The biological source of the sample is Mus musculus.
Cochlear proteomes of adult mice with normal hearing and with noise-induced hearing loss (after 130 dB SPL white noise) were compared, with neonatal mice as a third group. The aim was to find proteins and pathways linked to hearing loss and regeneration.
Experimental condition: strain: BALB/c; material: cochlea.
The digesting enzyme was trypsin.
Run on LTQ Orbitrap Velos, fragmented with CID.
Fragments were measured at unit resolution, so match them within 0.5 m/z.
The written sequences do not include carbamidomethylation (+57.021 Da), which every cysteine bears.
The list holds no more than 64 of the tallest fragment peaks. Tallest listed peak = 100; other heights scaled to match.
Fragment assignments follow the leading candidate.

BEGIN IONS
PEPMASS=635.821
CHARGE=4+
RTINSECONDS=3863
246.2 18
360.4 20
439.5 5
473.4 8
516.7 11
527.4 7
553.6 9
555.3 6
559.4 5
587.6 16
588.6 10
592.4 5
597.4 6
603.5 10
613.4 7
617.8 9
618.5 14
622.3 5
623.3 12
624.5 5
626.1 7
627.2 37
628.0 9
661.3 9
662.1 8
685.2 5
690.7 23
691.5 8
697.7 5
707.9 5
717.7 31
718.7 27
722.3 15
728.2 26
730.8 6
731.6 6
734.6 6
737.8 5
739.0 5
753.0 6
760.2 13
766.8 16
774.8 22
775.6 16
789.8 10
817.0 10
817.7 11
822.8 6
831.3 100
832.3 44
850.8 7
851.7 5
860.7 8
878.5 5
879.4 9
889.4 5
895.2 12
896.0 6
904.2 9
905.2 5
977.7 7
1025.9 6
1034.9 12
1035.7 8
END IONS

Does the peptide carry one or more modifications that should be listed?
No.

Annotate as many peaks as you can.
360.4 y3 +GQR, 473.4 y4 +I, 587.6 y5 +N, 734.6 y6 +F, 878.5 y8 +GS, 661.3 b12^2+, 774.8 b14^2+ +LI, 904.2 b17^2+ +DGS, 603.5 b17^3+, 977.7 b18^2+ +F, 1034.9 b19^2+ +N, 728.2 b20^3+ +I, 789.8 b22^3+ +GQ, 895.2 b17-H2O^2+, 717.7 b13^2+ or y6-NH3

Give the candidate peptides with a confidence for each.
TGNKDCKADIAFLIDGSFNIGQR
Posterior probability: 99%